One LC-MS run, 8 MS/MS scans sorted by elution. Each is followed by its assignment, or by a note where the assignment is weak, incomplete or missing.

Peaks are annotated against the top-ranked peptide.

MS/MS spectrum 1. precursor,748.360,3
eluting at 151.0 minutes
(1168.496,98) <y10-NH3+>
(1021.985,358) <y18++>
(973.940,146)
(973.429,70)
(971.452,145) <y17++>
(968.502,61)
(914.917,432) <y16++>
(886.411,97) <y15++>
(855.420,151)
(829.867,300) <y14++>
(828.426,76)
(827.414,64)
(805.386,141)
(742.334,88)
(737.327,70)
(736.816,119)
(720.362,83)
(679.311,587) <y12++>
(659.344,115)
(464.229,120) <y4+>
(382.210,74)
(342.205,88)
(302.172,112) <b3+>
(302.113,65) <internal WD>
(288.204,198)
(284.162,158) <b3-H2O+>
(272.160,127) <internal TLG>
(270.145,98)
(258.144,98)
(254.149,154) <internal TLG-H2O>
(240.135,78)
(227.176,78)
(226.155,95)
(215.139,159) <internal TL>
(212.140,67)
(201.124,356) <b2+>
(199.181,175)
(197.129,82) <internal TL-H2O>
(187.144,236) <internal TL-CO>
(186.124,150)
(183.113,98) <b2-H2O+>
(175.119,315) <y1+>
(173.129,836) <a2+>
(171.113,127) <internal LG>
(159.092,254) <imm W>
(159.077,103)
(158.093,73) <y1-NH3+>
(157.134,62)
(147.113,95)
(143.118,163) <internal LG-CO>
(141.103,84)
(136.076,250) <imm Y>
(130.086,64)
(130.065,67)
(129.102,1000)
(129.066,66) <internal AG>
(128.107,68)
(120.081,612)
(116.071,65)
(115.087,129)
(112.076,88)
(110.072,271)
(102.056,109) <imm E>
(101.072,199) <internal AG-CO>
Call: TVTLGIWDTAGSERYEAMSR 0.90
Formula: C96H151N27O33S
Intensity explained: 54%
Bond coverage: 8 of 19
Species: Homo sapiens
Neutral mass: 2242.058 Da
Residues whose order the peaks leave open: T1-V2, W7-D8, T9-E16, A17-S19

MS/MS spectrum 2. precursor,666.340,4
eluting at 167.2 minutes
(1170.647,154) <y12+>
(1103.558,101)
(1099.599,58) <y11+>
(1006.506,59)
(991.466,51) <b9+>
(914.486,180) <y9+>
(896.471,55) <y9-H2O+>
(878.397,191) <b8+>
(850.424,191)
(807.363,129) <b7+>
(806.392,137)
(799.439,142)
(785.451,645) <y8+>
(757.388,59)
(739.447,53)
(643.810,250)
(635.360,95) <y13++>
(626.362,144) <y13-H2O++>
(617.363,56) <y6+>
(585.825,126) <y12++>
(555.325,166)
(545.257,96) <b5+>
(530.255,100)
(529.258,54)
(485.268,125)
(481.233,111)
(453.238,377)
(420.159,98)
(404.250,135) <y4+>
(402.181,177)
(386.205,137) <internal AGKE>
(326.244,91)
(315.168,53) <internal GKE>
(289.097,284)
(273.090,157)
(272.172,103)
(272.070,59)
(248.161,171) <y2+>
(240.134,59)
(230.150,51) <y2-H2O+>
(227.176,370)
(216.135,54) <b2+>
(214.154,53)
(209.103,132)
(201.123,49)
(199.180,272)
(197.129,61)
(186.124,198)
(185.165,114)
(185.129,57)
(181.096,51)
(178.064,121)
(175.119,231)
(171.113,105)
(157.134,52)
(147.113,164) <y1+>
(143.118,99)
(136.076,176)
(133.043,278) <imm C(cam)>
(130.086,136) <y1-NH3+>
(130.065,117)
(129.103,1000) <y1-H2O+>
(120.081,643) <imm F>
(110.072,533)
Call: SKEEAFDAIC[Carbamidomethyl]Q[Deamidated]LVAGKEPANVGVTK 0.80; else SKEEAFDAIC[Carbamidomethyl]QLVAGKEPANVGVTK picked at isotope +1 0.15
Either deamidation, or the instrument picked a heavier isotope.
Species: Homo sapiens
Neutral mass: 2661.331 Da

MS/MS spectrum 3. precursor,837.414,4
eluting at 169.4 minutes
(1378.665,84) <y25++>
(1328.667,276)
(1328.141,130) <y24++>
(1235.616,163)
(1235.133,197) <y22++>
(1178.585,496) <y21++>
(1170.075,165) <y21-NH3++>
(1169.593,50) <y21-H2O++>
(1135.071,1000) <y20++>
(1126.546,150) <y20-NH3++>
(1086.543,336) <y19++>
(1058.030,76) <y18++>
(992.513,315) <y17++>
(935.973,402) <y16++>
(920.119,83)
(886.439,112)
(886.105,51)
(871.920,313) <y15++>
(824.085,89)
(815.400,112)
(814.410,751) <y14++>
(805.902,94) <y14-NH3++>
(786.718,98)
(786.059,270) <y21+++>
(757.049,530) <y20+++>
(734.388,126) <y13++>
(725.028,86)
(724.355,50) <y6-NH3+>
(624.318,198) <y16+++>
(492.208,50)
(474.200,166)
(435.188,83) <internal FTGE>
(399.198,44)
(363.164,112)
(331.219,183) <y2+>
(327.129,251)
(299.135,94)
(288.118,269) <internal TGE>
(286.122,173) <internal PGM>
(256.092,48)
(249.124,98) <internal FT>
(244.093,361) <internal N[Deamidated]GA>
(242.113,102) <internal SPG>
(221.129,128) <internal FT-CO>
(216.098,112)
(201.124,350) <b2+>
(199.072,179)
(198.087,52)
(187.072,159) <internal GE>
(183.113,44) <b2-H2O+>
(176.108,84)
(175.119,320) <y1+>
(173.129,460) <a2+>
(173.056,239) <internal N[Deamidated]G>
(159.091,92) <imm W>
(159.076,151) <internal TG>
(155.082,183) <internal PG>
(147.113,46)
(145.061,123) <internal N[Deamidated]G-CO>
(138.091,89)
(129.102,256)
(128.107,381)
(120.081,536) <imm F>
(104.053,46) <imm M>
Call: VTN[Deamidated]GAFTGEISPGMIKDC[Carbamidomethyl]GATWVVLGHSERR 0.95
Formula: C144H228N42O46S2
Intensity explained: 76%
Bond coverage: 15 of 30
Species: Homo sapiens
Neutral mass: 3345.627 Da
Residues whose order the peaks leave open: V1-T2, N3-F6, G8-E9, G19-E29

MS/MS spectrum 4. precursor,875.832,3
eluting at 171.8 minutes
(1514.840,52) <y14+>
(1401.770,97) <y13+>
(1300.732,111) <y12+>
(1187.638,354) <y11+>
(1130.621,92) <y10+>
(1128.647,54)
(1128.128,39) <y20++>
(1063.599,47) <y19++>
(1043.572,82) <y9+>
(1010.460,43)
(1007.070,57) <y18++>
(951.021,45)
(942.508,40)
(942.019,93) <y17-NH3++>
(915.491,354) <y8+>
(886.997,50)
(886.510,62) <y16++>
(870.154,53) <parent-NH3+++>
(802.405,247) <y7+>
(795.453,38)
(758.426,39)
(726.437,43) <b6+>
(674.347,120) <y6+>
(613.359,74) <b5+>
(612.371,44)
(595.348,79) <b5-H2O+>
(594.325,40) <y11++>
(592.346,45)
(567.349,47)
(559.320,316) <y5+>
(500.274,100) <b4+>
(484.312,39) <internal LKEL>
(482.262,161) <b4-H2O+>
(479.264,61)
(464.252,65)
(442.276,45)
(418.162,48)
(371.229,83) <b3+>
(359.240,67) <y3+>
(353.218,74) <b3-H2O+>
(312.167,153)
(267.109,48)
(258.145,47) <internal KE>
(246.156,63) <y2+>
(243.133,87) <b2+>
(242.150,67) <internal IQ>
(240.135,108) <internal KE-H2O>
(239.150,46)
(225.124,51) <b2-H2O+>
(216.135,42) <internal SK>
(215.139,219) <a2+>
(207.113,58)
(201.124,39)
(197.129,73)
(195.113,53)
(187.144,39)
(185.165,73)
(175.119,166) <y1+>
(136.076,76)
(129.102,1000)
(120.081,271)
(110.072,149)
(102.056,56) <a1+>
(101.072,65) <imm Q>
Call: ELKELIQKELTIGSKLQDAEIAR 0.99
Formula: C115H201N31O38
Intensity explained: 59%
Bond coverage: 19 of 22
Species: Homo sapiens
Neutral mass: 2624.474 Da
Residues whose order the peaks leave open: E1-L2, K8-E9, A19-E20

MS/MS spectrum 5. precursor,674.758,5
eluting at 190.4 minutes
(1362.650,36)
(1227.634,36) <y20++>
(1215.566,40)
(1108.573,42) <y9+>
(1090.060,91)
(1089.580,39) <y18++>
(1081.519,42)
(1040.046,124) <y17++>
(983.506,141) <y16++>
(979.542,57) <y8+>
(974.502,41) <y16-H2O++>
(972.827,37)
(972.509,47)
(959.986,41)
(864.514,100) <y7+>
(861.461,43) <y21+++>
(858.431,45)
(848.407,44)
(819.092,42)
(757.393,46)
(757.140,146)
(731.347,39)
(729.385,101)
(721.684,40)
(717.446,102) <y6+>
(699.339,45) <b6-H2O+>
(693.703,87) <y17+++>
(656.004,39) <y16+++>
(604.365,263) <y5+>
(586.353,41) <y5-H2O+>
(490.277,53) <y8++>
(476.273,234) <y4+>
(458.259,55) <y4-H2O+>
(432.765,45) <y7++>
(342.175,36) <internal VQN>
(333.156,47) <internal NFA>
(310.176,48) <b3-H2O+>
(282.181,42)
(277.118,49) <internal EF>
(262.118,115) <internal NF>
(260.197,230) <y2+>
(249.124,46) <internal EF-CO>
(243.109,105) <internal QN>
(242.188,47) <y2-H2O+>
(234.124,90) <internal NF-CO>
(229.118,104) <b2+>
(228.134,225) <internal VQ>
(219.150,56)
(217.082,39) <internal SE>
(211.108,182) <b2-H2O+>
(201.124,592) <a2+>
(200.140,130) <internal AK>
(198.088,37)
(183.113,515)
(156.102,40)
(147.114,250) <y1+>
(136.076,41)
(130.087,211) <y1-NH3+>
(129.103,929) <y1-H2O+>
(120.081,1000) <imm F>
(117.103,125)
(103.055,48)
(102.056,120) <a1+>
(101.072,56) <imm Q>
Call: EVVQNFAKEFVISDRKELEEDFIKSELK 0.99
Formula: C152H241N37O49
Intensity explained: 78%
Bond coverage: 14 of 27
Species: Homo sapiens
Neutral mass: 3368.754 Da
Residues whose order the peaks leave open: E1-V2, V3-A7, E9-F10, S13-E19, S25-E26

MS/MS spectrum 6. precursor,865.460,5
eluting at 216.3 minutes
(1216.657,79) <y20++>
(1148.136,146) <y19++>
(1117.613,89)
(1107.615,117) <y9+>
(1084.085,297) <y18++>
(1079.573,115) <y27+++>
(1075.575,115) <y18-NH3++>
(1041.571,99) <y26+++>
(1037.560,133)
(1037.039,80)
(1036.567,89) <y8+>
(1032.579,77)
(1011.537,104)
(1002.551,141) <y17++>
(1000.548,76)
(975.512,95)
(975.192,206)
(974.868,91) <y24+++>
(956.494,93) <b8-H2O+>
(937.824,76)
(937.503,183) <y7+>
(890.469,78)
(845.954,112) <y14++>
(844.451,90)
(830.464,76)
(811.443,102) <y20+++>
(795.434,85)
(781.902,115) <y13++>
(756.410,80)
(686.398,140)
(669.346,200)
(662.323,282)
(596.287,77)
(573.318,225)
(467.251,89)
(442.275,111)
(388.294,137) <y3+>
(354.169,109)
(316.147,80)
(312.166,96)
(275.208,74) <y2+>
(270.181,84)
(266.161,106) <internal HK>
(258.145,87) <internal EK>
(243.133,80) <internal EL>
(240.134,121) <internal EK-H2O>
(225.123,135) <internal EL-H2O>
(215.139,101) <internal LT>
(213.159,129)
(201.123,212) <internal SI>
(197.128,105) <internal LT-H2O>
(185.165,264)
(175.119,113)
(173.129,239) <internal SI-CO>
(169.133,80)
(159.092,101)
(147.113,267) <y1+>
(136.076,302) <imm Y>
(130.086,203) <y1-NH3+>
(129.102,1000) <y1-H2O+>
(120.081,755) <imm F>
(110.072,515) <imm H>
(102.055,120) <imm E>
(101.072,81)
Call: [Acetyl]-M[Oxidation]LTELEKALNSIIDVYHKYSLIKGNFHAVYRDDLKK 0.90
Formula: C197H312N50O57S
Intensity explained: 64%
Bond coverage: 15 of 35
Species: Homo sapiens
Neutral mass: 4322.264 Da
Residues whose order the peaks leave open: M1-L9, S11-I12, I13-Y16, S20-I22, G24-H27, Y30-D33

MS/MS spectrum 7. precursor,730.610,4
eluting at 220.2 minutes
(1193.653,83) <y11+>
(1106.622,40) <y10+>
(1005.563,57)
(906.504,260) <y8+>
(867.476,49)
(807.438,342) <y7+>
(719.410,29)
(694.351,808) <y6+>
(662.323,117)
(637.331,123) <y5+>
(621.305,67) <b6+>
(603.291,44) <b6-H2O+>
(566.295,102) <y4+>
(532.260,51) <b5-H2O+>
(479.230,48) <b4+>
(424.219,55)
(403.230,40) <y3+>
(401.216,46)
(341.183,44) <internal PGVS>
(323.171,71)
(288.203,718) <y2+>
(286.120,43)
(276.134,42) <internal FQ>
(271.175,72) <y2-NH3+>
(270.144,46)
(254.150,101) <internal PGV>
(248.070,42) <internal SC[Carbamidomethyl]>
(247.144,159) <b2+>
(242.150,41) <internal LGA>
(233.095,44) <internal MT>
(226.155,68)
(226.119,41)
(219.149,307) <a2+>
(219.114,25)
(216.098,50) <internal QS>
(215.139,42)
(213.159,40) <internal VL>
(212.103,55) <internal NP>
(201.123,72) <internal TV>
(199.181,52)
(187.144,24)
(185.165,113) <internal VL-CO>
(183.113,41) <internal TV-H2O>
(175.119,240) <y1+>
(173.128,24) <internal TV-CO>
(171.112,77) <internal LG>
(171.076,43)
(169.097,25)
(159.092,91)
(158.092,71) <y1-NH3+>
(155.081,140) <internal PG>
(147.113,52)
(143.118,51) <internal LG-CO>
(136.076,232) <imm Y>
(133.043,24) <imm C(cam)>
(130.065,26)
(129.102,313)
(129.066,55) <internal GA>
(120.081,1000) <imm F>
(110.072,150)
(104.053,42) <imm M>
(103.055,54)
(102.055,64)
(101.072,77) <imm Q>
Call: FVMTAASC[Carbamidomethyl]FQSQNPGVSTVVLGAYDLR picked at isotope +1 0.85
Formula: C128H200N34O40S2
Intensity explained: 79%
Bond coverage: 13 of 26
Species: Homo sapiens
Neutral mass: 2918.411 Da (M+1 peak)
Residues whose order the peaks leave open: F1-V2, M3-T4, S7-V16, T18-V19

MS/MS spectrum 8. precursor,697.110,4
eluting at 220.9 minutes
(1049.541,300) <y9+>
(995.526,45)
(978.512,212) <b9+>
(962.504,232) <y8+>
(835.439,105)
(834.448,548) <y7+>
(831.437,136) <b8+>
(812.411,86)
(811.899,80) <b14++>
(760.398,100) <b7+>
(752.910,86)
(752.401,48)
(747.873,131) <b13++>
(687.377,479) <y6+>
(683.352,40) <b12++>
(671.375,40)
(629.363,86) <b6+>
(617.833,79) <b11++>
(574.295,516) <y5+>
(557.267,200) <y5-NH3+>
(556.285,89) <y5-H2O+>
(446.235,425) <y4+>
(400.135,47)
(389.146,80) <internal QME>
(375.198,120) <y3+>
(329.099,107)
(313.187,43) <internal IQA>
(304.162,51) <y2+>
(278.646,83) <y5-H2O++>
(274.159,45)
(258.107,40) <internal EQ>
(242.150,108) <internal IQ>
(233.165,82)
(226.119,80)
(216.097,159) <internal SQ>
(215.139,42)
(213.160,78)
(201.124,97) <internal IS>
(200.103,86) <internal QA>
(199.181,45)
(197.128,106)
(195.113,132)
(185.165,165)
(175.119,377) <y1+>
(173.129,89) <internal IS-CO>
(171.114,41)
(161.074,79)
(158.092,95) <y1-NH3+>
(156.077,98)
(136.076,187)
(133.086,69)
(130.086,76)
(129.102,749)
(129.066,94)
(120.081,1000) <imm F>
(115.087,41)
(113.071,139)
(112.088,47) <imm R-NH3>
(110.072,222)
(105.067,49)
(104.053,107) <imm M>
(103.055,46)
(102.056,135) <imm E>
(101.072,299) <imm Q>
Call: KIQASTMAFKQMEQISQFLQAAER picked at isotope +1 0.90
Formula: C121H198N34O37S2
Intensity explained: 67%
Bond coverage: 17 of 23
Species: Homo sapiens
Neutral mass: 2784.411 Da (M+1 peak)
Residues whose order the peaks leave open: K1-T6, K10-Q11

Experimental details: Taxonomy: Homo sapiens. Experimental condition: material: peripheral blood mononuclear cells; treatment: untreated control; extract: cytoplasmic proteins; method: LC-MS/MS, Q Exactive. Digestion was done with trypsin. The method of fragmentation was HCD.